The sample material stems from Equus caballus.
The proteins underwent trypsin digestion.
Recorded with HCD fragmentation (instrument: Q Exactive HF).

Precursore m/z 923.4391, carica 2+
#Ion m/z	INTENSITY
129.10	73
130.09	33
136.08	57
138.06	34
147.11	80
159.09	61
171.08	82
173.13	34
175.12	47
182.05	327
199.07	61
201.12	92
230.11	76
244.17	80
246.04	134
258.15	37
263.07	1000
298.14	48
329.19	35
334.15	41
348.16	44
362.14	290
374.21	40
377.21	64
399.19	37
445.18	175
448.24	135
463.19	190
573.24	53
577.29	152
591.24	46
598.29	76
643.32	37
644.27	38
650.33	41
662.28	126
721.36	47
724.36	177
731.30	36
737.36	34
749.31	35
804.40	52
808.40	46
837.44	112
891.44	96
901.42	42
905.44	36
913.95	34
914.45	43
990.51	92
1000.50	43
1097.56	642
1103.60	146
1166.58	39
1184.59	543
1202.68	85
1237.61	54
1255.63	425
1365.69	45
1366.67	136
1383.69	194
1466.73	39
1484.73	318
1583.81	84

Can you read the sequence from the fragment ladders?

The precursor sits at m/z 923.4391 with charge 2+, so the neutral mass is 1844.864 Da.

Reading the y ions from the C-terminus, with water plus a proton (19.018) as the start:
y1 147.11: +128.09 = K
y3 377.21: +230.10 = a gap, perhaps E + T, or M + V
y4 448.24: +71.03 = A
y5 577.29: +129.05 = E
y6 724.36: +147.07 = F
y7 837.44: +113.08 = L/I
y8 1000.50: +163.06 = Y
y9 1097.56: +97.06 = P
y10 1184.59: +87.03 = S
y11 1255.63: +71.04 = A
y12 1383.69: +128.06 = Q
y13 1484.73: +101.04 = T
y14 1583.81: +99.08 = V
What is left from the last y ion to MH+: 262.06 = a gap, perhaps D + M(+15.99)

Here is the b series, read from the N-terminus and starting from a proton (1.007):
b2 263.07: +262.06 = a gap, perhaps D + M(+15.99), or M + M
b3 362.14: +99.07 = V
b4 463.19: +101.05 = T
b5 591.24: +128.05 = Q
b6 662.28: +71.04 = A
b7 749.31: +87.03 = S

Partial sequence: [262.06 Da]VTQASPYLFEA[230.10 Da]K. Mass does not tell L from I, so L stands for either.

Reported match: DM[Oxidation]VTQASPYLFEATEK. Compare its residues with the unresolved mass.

Gap 262.06 -> DM[Oxidation] (262.062)
Gap 230.10 -> TE (230.090)
The whole peptide comes to 1844.850 Da, against 1844.864 measured.

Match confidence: 0.99
Peak identities: {"b2": 263.07, "y9": 1097.56, "y10": 1184.59, "y11": 1255.63, "y13": 1484.73, "b3": 362.14, "y12": 1383.69, "b4": 463.19, "y6": 724.36, "b4-H2O": 445.18, "y5": 577.29, "y12-NH3": 1366.67, "y4": 448.24, "b6": 662.28, "y7": 837.44, "precursor-CH4SO^2": 891.44, "int(VT)": 201.12, "y14": 1583.81, "y1": 147.11, "b6-CH4SO": 598.29, "int(TQ)": 230.11, "y1-H2O": 129.10, "y3": 377.21, "b2-CH4SO": 199.07, "immonium Y": 136.08, "y11-H2O": 1237.61, "b5-H2O": 573.24, "b3-CH4SO": 298.14, "int(PYLFEA)": 721.36, "b5": 591.24, "y12-H2O": 1365.69, "int(M[Oxidation]VT)": 348.16, "y8": 1000.50, "a3": 334.15, "int(PYL)": 374.21, "y10-H2O": 1166.58, "y13-H2O": 1466.73, "b6-H2O": 644.27, "b4-CH4SO": 399.19, "y2-H2O": 258.15, "b7-H2O": 731.30, "int(VTQ)": 329.19, "b7": 749.31, "int(VT-CO)": 173.13, "y1-NH3": 130.09}